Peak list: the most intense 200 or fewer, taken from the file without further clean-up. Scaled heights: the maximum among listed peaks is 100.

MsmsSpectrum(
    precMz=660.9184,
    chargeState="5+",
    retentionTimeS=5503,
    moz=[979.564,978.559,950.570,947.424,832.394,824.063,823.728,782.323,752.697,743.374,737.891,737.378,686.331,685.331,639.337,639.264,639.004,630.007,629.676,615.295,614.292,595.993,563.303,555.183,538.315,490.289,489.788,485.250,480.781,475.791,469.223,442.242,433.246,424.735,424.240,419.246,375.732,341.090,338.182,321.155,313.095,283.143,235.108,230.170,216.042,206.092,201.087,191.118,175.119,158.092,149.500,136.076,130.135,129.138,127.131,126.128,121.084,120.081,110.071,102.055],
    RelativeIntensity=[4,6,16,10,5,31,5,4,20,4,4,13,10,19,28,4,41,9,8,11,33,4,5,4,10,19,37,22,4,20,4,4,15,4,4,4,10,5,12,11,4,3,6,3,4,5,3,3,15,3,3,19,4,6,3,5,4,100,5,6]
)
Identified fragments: 102.055 imm(E), 110.071 imm(H), 120.081 imm(F), 121.084 imm(F) M+1, 126.128 reporter ion, 127.131 reporter ion, 129.138 reporter ion, 130.135 reporter ion, 136.076 imm(Y), 158.092 y1-17, 175.119 y1, 201.087 AE internal, 216.042 imm(Y(ph)), 230.170 whole tag, 313.095 PY[Phospho]-28 internal, 321.155 y2-17, 338.182 y2, 341.090 PY[Phospho] internal, 424.240 b6-18^2+, 424.735 b6-17^2+, 433.246 b6^2+, 442.242 GRVE internal, 480.781 b7-18^2+, 485.250 y3, 489.788 b7^2+, 490.289 b7^2+ M+1, 538.315 b8^2+, 555.183 PY[Phospho]VD internal, 595.993 b15^3+, 614.292 y4, 615.295 y4 M+1, 639.004 b16^3+, 639.337 b16^3+ M+1, 685.331 y5, 686.331 y5 M+1, 737.378 b12^2+, 823.728 b20^3+, 832.394 y6, 947.424 y7, 950.570 a7, 978.559 b7, 979.564 b7 M+1
Peptide call: [TMT6plex]-SRPAHSLPPGEDGRVEPY[Phospho]VDFAEFYR
Confidence: 99%
Formula: C143[13C]4H216N38[15N]O46P
Error: -1.4 ppm
Share of listed intensity explained: 78%
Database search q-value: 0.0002
Protein: TGF-beta-activated kinase 1 and MAP3K7-binding protein 1 (TAB1, Q15750)
Species: Homo sapiens

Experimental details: Sample organism: Homo sapiens. Sample conditions: material: epithelial cells; health: HER2-positive breast cancer; extract: phosphotyrosine immunoprecipitation and IMAC phosphopeptide enrichment. Cleavage enzyme: trypsin. Instrument: Q Exactive (fragmentation by HCD).